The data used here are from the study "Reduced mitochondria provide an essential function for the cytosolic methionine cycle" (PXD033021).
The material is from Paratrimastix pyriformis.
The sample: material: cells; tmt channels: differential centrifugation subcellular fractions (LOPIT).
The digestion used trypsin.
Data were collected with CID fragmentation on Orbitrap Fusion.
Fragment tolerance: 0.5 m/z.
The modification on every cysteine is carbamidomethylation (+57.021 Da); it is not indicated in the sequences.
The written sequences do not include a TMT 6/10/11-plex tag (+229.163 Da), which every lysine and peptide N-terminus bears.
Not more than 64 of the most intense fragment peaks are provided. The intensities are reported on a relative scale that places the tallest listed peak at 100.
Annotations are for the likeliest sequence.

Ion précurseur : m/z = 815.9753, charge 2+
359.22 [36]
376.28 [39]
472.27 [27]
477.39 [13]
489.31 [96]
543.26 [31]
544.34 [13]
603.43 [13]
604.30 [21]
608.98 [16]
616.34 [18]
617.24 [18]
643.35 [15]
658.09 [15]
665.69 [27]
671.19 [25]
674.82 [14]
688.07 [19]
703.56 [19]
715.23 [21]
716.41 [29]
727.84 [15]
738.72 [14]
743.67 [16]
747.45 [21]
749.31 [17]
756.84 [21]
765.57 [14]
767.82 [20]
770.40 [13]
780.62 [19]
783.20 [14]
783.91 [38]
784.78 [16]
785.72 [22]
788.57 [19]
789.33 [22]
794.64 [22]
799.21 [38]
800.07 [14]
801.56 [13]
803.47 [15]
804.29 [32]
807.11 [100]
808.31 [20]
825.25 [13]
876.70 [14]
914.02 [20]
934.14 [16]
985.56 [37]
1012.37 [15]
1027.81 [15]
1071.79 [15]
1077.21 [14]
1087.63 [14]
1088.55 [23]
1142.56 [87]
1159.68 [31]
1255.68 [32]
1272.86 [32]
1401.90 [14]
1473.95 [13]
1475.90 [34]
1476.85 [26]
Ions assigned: y1 (376.28), y2 (489.31), y3 (604.30), y4 (703.56), y7 (1088.55), y8 (1159.68), y9 (1272.86), b1 (359.22), b2 (472.27), b3 (543.26), b8 (1142.56), b9 (1255.68), a4 (643.35), prec-H2O++ (807.11), b3 isotope (544.34)
Proposed peptide: ELAQQEVDLK
Est. probability: 99%
Chemical formula: C66[13C]8H125N15[15N]2O23
Matched intensity: 39%
Bond coverage: 7 of 9
Organism: Paratrimastix pyriformis
Specificity: one end was not made by the enzyme
Order not fixed by the main ion series: Q4-E6